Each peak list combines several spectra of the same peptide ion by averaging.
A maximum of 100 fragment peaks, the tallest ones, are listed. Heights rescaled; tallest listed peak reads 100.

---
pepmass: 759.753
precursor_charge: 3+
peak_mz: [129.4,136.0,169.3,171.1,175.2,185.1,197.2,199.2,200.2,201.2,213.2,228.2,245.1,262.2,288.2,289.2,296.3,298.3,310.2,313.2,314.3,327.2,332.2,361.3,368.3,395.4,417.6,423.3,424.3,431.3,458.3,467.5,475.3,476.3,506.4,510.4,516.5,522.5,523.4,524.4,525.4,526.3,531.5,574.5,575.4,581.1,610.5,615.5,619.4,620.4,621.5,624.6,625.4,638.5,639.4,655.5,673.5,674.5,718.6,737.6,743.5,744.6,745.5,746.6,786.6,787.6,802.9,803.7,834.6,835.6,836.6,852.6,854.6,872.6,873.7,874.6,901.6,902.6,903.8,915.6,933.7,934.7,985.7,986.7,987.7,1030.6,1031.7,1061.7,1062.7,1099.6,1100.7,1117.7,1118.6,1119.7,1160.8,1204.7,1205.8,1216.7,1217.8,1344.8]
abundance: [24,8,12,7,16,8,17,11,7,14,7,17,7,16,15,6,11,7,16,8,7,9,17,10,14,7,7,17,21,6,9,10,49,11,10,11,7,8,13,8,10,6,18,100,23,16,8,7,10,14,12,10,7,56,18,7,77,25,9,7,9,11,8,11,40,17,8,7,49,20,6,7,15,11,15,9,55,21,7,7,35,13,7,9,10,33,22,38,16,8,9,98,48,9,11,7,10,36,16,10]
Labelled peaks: 175.2 y1 | 262.2 y2 | 361.3 y3 | 475.3 y4 | 574.5 y5 | 673.5 y6 | 786.6 y7 | 901.6 y8 | 1030.6 y9 | 1117.7 y10 | 1216.7 y11 | 1344.8 y12 | 313.2 b3 | 525.4 b5 | 638.5 b6 | 368.3 b7++ | 834.6 b8 | 933.7 b9 | 467.5 b9++ | 1061.7 b10 | 531.5 b10++ | 1160.8 b11 | 581.1 b11++ | 624.6 b12++ | 746.6 b14++ | 802.9 b15++ | 852.6 b16++ | 245.1 y2-NH3 | 655.5 y6-H2O | 1100.7 y10-NH3 | 199.2 b2-NH3 | 296.3 b3-NH3 | 620.4 b6-H2O | 915.6 b9-H2O | 522.5 b10-H2O++ | 615.5 b12-H2O++ | 737.6 b14-H2O++ | 610.5 a6 | 476.3 y4 13C | 575.4 y5 13C | 639.4 b6 13C | 674.5 y6 13C | 787.6 y7 13C | 835.6 b8 13C | 902.6 y8 13C | 1062.7 b10 13C | 1118.6 y10 13C | 1217.8 y11 13C
Likeliest peptide: KSPPDIPVVQVSEDLVVNVSR (99%)
PTMs: none; Chemical formula: C100H169N27O33; Monoisotopic mass: 2276.2376 Da; Explained intensity: 67%; Backbone bonds with an ion: 17 of 20

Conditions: The sample material stems from Zea mays. These are HCD spectra. MS2 resolution: low (0.5 m/z tolerance).